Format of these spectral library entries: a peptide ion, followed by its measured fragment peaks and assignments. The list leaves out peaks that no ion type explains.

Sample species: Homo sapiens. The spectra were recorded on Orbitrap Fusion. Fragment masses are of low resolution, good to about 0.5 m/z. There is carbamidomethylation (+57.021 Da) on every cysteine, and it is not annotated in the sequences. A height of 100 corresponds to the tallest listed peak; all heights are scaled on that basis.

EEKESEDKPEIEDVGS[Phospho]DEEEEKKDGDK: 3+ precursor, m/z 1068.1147
319.15 14 y3
434.21 10 y4
498.26 9 b4-H2O
516.26 10 b4
562.32 9 y5
690.32 7 y6
695.91 5 y12-H3PO4 2+
724.53 14 y13-H3PO4 2+
819.39 5 y7
820.39 6 b14-H2O 2+
829.39 12 b14 2+ or b7-H2O
847.32 8 b7
848.37 5 b7 M+1
948.44 6 y8
949.72 29 y25-H3PO4 3+ or b17-H3PO4 2+
957.37 9 b8-H2O
975.45 11 b8
986.96 17 b26-H3PO4 3+
992.67 12 y17-H2O 2+ or y26-H3PO4 3+
1035.74 100 p-H3PO4 3+
1065.61 25 y19-H3PO4 2+
1114.61 6 y19 2+
1129.62 16 y20-H3PO4 2+
1201.48 5 b10
1206.51 7 y10
1251.64 6 y22-H3PO4 2+
1295.24 16 y23-H3PO4 2+
1359.76 10 y24-H3PO4 2+
1393.80 7 b24-H3PO4 2+
Assignment confidence: 0.99